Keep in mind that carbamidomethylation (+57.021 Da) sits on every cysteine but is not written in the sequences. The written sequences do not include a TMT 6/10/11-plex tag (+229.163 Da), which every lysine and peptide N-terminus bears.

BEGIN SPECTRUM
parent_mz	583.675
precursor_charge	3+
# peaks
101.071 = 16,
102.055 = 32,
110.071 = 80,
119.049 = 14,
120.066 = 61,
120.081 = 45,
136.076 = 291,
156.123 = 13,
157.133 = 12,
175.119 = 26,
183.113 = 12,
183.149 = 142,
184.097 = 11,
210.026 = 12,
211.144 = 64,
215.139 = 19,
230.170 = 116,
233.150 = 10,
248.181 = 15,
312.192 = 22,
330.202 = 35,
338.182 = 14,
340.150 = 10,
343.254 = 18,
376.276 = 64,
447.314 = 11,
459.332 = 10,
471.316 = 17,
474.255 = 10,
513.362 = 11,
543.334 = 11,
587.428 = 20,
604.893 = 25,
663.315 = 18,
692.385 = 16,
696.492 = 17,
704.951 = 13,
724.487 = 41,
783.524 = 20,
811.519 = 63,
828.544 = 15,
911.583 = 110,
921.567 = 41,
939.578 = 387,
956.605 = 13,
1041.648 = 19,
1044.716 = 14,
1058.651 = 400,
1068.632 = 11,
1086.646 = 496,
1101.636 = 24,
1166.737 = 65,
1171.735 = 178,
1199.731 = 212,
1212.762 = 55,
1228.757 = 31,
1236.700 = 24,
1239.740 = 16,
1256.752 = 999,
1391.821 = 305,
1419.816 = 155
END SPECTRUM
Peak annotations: 101.07 is Imm-Q, 102.06 is y1-H2O, 110.07 is Imm-H, 120.07 is y1, 120.08 is Imm-F, 136.08 is Imm-Y, 183.15 is internal PI-CO, 211.14 is internal PI, 215.14 is y2-H2O, 230.17 is intact tag, 233.15 is y2, 312.19 is y3-H2O, 330.20 is y3, 587.43 is b1, 696.49 is a2, 724.49 is b2, 783.52 is a3, 811.52 is b3, 911.58 is a4, 921.57 is b4-H2O, 939.58 is b4, 1058.65 is a5, 1068.63 is b5-H2O, 1086.65 is b5, 1171.74 is a6, 1199.73 is b6, 1228.76 is a7, 1256.75 is b7, 1391.82 is a8, 1419.82 is b8
Best candidate: KHSQFIGYPIT
ID confidence: 0.60
Could also be: KHSQFLGYPIT (confidence 0.35)
Mass alone cannot separate the I and L versions.
Precursor neutral mass: 1748.003 Da

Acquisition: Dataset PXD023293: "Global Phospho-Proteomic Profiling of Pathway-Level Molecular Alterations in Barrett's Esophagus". The sample comes from Homo sapiens. Recorded for this sample: material: esophageal biopsy; multiplexed: Barrett's esophagus, paired adjacent normal and non-Barrett's control biopsies. Digestion: trypsin. MS instrument: Q Exactive HF-X. Multiply charged fragments may be listed at their singly charged m/z, since the data were charge-deconvoluted.